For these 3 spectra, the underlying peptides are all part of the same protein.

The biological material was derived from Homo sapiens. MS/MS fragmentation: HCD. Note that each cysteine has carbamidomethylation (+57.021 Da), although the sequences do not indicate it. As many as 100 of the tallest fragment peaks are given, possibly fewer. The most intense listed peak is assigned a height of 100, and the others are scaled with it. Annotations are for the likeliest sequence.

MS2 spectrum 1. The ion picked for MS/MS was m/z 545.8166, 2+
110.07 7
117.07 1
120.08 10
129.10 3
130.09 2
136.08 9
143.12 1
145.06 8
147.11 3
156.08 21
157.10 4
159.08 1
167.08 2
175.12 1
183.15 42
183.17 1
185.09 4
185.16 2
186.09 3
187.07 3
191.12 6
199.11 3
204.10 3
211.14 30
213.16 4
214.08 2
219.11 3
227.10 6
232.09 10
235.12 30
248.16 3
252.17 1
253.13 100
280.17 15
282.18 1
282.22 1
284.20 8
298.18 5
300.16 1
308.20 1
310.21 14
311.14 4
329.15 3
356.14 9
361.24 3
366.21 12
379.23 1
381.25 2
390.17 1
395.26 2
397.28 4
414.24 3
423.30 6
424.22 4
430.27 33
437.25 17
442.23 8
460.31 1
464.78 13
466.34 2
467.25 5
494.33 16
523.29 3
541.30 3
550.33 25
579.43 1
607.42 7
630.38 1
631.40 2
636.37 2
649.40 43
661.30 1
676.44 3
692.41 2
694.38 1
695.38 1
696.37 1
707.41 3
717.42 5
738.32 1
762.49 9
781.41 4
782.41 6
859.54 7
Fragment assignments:
mz,ion
110.07,imm H
117.07,a2
145.06,b2
156.08,y1
157.10,int(SP-CO)
167.08,int(SP-H2O)
183.15,int(PI-CO)
185.09,int(SP)
185.16,int(IV-CO)
204.10,a3
211.14,int(PI)
213.16,int(IV)
214.08,b3-H2O
232.09,b3
235.12,y2-H2O
253.13,y2
280.17,int(SPI-H2O)
282.18,int(ALP)
284.20,int(VLA)
298.18,int(SPI)
310.21,int(PIV)
311.14,b4-H2O
329.15,b4
366.21,y3
395.26,int(LALP)
397.28,int(IVLA)
414.24,a5
423.30,int(PIVL)
424.22,b5-H2O
430.27,y8^2
437.25,y4
442.23,b5
464.78,y9-H2O^2
494.33,int(PIVLA)
523.29,b6-H2O
541.30,b6
550.33,y5
636.37,b7-H2O
649.40,y6
707.41,b8-H2O
762.49,y7
859.54,y8
Matches:
1. SGSPIVLALPH, 0.99

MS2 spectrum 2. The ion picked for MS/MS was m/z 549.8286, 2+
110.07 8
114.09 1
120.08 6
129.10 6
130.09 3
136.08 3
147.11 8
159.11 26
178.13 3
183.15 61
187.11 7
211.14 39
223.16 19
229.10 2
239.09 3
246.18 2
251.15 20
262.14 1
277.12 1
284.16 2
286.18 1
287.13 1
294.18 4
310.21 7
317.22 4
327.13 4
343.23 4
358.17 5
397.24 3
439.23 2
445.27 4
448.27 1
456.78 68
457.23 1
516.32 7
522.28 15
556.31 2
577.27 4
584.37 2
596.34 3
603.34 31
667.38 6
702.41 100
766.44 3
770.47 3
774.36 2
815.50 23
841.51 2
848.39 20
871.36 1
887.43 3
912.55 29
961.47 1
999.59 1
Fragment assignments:
mz,ion
129.10,y1-H2O
130.09,y1-NH3
147.11,y1
159.11,a2
183.15,int(PI-CO)
187.11,b2
211.14,int(PI)
246.18,y2
284.16,b3
287.13,int(SAQ)
310.21,int(VPI)
317.22,y3
358.17,int(SAQA)
397.24,b4
445.27,y4
448.27,y9-NH3^2
456.78,y9^2
516.32,y5
596.34,int(PIVSAQ)
603.34,y6
702.41,y7
815.50,y8
912.55,y9
Matches:
1. SVPIVSAQAVK, 0.99

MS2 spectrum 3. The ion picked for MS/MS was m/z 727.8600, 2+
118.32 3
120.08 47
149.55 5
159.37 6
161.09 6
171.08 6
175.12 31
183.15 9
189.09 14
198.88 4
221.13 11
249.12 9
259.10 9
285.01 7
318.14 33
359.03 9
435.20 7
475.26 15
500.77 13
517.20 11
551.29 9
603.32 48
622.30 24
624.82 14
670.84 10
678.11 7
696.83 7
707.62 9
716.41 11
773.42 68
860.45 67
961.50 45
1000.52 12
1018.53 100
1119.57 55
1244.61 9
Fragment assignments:
mz,ion
120.08,imm F
161.09,a2
171.08,b2-H2O
175.12,y1
189.09,b2
221.13,int(TF-CO)
249.12,int(TF)
318.14,b3-H2O
475.26,y4
500.77,y10-H2O^2
551.29,y11-H2O^2
603.32,y5
624.82,y12-H2O^2
716.41,y6
773.42,y7
860.45,y8
1000.52,y10-H2O
1018.53,y10
1119.57,y11
Matches:
1. STFTGTSGIQTQAR, 0.90

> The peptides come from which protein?
Protein lin-54 homolog (LIN54, Q6MZP7).

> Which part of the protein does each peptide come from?
SGSPIVLALPH (148-158), SVPIVSAQAVK (403-413), STFTGTSGIQTQAR (493-506).

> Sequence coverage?
The covered part amounts to 36 of 749 residues (5%).